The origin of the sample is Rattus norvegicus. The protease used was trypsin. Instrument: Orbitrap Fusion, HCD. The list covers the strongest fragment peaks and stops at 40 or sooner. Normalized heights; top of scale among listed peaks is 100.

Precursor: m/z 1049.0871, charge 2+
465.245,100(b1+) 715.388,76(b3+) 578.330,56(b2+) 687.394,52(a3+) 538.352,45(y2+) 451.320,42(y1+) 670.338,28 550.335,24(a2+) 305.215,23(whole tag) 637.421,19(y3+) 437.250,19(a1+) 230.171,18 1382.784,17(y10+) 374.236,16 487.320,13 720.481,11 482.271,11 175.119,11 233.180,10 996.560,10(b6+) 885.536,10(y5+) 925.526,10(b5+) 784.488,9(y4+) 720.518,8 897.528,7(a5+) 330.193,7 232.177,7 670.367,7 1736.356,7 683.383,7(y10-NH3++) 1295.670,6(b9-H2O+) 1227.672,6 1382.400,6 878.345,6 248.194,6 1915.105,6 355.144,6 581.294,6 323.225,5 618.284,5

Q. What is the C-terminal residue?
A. K, lysine.

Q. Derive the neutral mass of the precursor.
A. Evaluating 2 × (m/z − 1.00728) gives 2096.160 Da.

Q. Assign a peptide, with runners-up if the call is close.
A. [TMTpro]-C[Carbamidomethyl]LHPLASETFVSK[TMTpro]
Est. probability: 0.99

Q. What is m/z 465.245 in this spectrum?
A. What appears at m/z 465.245 is b1+, namely the first residue (C), charge 1+.

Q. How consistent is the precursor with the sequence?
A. Error +0.5 ppm vs. calculated m/z 1049.0865.

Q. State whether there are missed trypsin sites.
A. No, none.

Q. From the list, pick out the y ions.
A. y1, y2, y3, y4, y5 and y10.